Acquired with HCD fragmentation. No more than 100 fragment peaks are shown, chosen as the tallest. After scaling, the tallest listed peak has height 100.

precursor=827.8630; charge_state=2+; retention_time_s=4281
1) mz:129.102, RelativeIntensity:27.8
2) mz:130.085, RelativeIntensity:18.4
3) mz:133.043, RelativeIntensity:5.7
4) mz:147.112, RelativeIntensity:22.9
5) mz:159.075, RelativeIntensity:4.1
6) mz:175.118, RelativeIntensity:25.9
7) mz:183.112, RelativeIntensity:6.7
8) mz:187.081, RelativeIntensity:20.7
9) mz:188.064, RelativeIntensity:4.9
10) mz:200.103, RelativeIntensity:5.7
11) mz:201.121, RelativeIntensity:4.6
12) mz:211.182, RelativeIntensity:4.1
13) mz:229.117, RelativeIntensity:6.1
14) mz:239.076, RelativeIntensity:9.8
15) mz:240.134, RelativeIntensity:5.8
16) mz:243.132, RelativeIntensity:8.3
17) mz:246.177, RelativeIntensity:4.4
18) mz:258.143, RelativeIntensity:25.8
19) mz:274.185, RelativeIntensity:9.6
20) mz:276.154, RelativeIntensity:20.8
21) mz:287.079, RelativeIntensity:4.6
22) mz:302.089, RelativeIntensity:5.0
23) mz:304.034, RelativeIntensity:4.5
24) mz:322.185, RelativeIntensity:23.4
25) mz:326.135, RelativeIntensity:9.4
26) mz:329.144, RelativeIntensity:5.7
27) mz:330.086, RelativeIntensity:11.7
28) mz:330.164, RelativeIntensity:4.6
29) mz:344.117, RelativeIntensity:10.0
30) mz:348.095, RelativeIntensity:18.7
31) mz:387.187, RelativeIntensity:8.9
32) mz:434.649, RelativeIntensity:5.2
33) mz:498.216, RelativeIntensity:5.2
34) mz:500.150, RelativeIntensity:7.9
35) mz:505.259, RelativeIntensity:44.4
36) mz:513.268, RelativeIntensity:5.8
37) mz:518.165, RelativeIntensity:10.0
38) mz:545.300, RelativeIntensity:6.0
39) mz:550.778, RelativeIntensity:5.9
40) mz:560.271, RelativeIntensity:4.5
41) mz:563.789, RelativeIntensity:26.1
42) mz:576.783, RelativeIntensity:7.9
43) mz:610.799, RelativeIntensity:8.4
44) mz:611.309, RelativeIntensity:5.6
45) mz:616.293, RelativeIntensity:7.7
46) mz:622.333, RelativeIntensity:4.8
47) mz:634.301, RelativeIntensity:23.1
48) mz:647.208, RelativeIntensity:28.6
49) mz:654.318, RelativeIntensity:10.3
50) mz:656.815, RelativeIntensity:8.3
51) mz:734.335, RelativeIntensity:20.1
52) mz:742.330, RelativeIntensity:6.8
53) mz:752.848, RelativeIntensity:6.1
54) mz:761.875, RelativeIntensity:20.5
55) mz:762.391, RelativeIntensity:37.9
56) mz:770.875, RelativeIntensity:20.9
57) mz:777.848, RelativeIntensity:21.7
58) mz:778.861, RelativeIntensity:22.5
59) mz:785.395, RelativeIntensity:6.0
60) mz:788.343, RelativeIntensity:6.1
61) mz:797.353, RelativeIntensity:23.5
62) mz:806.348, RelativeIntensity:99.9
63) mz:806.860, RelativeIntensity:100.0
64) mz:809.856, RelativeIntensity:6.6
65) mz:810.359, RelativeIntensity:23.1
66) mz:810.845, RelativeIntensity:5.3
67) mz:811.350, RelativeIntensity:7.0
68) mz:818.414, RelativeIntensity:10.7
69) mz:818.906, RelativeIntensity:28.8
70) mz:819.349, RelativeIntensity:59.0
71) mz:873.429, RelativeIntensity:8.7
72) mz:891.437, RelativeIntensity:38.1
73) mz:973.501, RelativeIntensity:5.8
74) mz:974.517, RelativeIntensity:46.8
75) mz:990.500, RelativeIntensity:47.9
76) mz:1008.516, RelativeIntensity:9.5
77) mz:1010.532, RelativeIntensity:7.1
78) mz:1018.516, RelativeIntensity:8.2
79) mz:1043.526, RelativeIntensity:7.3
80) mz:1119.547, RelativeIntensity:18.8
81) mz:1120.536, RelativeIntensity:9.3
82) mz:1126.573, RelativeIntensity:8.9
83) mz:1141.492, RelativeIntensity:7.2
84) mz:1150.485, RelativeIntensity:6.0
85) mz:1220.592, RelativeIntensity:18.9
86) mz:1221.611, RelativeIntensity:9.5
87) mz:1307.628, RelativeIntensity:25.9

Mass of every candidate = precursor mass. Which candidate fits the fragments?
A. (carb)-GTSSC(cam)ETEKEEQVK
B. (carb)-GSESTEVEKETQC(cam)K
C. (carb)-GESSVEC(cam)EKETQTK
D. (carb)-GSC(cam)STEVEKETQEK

D
Matching b and y ions: 6 for A, 4 for B, 2 for C and 17 for D.

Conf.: 0.99
Peaks accounted for: 147.112 y1; 276.154 y2; 505.259 y4; 634.301 y5; 762.391 y6; 891.437 y7; 990.500 y8; 1119.547 y9; 560.271 y9 2+; 1220.592 y10; 610.799 y10 2+; 1307.628 y11; 654.318 y11 2+; 734.335 y12 2+; 777.848 y13 2+; 188.064 b2; 348.095 b3; 129.102 y1-H2O; 130.085 y1-NH3; 258.143 y2-H2O; 387.187 y3-NH3; 616.293 y5-H2O; 873.429 y7-H2O; 330.086 b3-H2O; 518.165 b5-H2O; 647.208 b6-H2O; 819.349 p-NH3 2+; 201.121 internal EV-CO; 229.117 internal EV; 330.164 internal TEV; 133.043 immonium C(cam)